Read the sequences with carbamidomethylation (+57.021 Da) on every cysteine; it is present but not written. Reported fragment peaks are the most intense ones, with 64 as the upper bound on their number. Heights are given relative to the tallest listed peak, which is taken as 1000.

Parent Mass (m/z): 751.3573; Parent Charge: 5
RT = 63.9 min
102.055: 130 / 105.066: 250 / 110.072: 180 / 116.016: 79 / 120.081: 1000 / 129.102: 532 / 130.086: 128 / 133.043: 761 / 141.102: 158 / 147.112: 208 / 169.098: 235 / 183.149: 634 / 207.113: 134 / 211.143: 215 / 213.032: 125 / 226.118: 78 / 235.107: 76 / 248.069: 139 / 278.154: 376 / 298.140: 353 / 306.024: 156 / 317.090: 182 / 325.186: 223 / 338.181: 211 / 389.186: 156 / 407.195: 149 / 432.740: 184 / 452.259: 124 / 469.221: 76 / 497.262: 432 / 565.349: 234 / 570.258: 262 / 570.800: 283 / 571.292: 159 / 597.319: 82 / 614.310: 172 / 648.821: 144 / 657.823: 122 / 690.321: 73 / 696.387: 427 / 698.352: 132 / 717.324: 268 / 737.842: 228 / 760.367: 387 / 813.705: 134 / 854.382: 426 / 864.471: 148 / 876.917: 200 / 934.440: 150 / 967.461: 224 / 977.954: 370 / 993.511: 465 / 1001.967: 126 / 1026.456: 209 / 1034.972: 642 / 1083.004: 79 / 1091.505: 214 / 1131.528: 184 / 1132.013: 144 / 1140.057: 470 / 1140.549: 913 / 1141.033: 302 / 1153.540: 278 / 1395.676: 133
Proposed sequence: VKSHIMPAEFSSCPLNSDEEVNKWLHFYEMK
Estimated probability: 0.99
Theoretical neutral mass: 3751.7473 Da; Mass error: +0.7 ppm; Explained intensity: 80%; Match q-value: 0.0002; Protein match: Ester hydrolase C11orf54 (C11orf54, Q9H0W9); Organism: Homo sapiens
Ions assigned:
147.112 → y1 +K
278.154 → y2 +M
407.195 → y3 +E
570.258 → y4 +Y
717.324 → y5 +F
854.382 → y6 +H
967.461 → y7 +L
1153.540 → y8 +W
1395.676 → y10 +NK
698.352 → y10 2+
876.917 → y13 2+ +EEV
934.440 → y14 2+ +D
977.954 → y15 2+ +S
1034.972 → y16 2+ +N
690.321 → y16 3+
1091.505 → y17 2+ +L
1140.057 → y18 2+ +P
760.367 → y18 3+
813.705 → y19 3+ +C
452.259 → b4
565.349 → b5 +I
696.387 → b6 +M
864.471 → b8 +PA
432.740 → b8 2+
993.511 → b9 +E
497.262 → b9 2+
570.800 → b10 2+ +F
614.310 → b11 2+ +S
657.823 → b12 2+ +S
737.842 → b13 2+ +C
129.102 → y1-H2O
130.086 → y1-NH3
389.186 → y3-H2O
1026.456 → y16-NH3 2+
1083.004 → y17-NH3 2+
1131.528 → y18-NH3 2+
211.143 → b2-NH3
648.821 → b12-H2O 2+
141.102 → internal-PA-CO
169.098 → internal-PA
207.113 → internal-FS-CO
235.107 → internal-FS
248.069 → internal-SC
298.140 → internal-PAE
325.186 → internal-PLN
338.181 → internal-SHI
469.221 → internal-SHIM
102.055 → E immonium
110.072 → H immonium
120.081 → F immonium
133.043 → C(cam) immonium

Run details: Sample species: Homo sapiens. Sample conditions: run type: fraction series; material: kidney cortex biopsy, pooled; fraction: gel slice 16. Peptides were produced with trypsin as the protease. Acquisition was done on Q Exactive HF.